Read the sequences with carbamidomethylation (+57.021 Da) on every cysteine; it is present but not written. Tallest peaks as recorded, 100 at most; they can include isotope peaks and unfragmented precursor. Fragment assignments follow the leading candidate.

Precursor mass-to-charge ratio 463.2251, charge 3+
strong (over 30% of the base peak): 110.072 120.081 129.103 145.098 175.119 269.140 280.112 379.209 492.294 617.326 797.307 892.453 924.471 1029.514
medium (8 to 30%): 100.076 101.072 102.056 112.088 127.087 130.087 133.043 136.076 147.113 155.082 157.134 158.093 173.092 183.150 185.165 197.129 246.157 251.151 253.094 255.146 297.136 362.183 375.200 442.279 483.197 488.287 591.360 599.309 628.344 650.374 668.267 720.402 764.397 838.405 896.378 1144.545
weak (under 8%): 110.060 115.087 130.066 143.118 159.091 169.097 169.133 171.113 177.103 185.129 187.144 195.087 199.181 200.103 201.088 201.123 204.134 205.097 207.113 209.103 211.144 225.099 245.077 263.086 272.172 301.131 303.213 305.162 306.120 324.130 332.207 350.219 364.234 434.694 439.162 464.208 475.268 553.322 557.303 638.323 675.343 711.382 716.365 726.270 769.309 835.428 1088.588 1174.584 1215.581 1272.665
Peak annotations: y1 175.119 | y3 379.209 | y4 492.294 | y5 591.360 | y6 720.402 | y7 835.428 | y8 892.453 | y9 1029.514 | y10 1144.545 | y11 1215.581 | b2 173.092 | b7 668.267 | b8 797.307 | b9 896.378 | y1-NH3 158.093 | y2-NH3 305.162 | y3-NH3 362.183 | y4-NH3 475.268 | b2-H2O 155.082 | a2 145.098 | a8 769.309 | internal ADH 324.130 | internal HGDE 439.162 | imm(E) 102.056 | imm(H) 110.072 | imm(R-NH3) 112.088 | imm(F) 120.081
Peptide call: ATADHGDEVIGFR - secure
Modifications: none; Elemental formula: C59H90N18O21; Monoisotopic mass: 1386.6528 Da; Precursor mass error: +0.5 ppm; Bond coverage: 10 of 12; Species: Streptomyces rimosus; Stretches of unproven order: A1-T2, G11-F12

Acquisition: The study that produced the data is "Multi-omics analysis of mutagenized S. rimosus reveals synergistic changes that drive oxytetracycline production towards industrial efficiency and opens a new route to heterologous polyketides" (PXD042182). Species of origin: Streptomyces rimosus subsp. rimosus. Sample details: material: cells. Digestion protease: trypsin. Acquisition was done on Q Exactive HF. Where isotope peaks gave a fragment's charge, it was converted to its singly charged m/z.